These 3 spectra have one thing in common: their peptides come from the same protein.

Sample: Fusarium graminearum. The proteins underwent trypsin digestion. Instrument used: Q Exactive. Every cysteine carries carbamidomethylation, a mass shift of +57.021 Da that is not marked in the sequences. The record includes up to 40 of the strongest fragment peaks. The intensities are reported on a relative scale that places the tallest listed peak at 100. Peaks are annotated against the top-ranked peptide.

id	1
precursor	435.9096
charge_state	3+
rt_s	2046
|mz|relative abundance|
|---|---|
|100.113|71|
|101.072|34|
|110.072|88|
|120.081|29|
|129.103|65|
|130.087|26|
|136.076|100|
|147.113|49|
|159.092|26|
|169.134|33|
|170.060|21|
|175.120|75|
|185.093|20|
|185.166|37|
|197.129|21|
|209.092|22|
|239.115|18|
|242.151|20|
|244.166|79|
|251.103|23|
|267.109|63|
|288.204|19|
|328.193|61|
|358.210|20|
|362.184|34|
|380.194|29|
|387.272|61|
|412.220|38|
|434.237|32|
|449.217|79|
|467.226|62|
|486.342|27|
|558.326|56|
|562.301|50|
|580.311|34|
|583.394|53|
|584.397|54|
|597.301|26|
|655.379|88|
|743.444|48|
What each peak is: 110.072 is imm H, 655.379 is y6+, 449.217 is b4-H2O+, 244.166 is y2+, 129.103 is y1-H2O+, 267.109 is b2+, 467.226 is b4+, 328.193 is y6++, 558.326 is y5+, 562.301 is b5-H2O+, 147.113 is y1+, 412.220 is internal-PSLN, 362.184 is b3-H2O+, 580.311 is b5+, 380.194 is b3+, 130.087 is y1-NH3+, 358.210 is y3+, 185.093 is internal-PS, 239.115 is a2+
Suggested sequence: HELSIAPSLNPK
Confidence in the match: 99%

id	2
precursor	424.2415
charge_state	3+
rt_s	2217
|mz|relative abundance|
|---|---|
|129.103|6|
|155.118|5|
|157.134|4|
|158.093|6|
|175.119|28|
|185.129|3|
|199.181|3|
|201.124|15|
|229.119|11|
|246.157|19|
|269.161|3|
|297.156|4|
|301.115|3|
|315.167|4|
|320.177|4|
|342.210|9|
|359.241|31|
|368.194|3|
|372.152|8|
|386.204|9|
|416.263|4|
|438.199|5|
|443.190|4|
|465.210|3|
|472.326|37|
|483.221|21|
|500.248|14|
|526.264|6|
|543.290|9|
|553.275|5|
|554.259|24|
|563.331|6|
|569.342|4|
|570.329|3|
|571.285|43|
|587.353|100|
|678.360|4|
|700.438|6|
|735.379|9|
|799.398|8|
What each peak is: 587.353 is y5+, 571.285 is b6+, 472.326 is y4+, 359.241 is y3+, 175.119 is y1+, 554.259 is b6-NH3+, 483.221 is b5-NH3+, 246.157 is y2+, 201.124 is internal-ID-CO, 500.248 is b5+, 229.119 is internal-ID, 543.290 is a6+, 386.204 is b4+, 799.398 is b8+, 372.152 is internal-ADAN, 700.438 is y6+, 158.093 is y1-NH3+, 553.275 is b6-H2O+, 157.134 is internal-AI-CO, 315.167 is b3+, 569.342 is y5-H2O+, 297.156 is b3-H2O+, 368.194 is b4-H2O+, 570.329 is y5-NH3+, 301.115 is internal-DAN, 185.129 is internal-AI
Suggested sequence: KADANAIDLIAR
Confidence in the match: 99%

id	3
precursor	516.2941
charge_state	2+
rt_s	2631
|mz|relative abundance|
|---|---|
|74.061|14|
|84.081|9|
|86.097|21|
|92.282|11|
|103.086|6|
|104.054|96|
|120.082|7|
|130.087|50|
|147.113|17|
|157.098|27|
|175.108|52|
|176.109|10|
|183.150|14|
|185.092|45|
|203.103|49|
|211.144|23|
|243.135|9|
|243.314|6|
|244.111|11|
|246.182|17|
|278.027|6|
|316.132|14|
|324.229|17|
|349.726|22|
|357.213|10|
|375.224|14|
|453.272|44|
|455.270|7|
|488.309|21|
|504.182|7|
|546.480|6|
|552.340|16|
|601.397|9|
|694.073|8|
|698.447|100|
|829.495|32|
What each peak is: 698.447 is y6+, 104.054 is imm M, 175.108 is a2+, 130.087 is y1-NH3+, 203.103 is b2+, 185.092 is b2-H2O+, 453.272 is internal-PILE, 829.495 is y7+, 211.144 is internal-PI, 349.726 is y6++, 86.097 is imm L/I, 488.309 is y4+, 324.229 is internal-PIL, 246.182 is y2+, 147.113 is y1+, 552.340 is internal-PILEV, 183.150 is internal-PI-CO, 74.061 is a1+, 375.224 is y3+, 316.132 is b3-H2O+, 176.109 is a2+ iso1, 357.213 is y3-H2O+, 84.081 is imm K-NH3, 601.397 is y5+, 243.135 is internal-LE, 455.270 is internal-MPIL
Suggested sequence: TTMPILEVK
Confidence in the match: 99%

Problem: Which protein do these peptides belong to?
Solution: Protein kinase domain-containing protein (FUG_LOCUS122030, A0A2H3HJG0, Gibberella zeae).

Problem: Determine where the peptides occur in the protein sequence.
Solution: TTMPILEVK (130-138), KADANAIDLIAR (286-297), HELSIAPSLNPK (350-361).

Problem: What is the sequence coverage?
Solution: 33/394 residues (8%).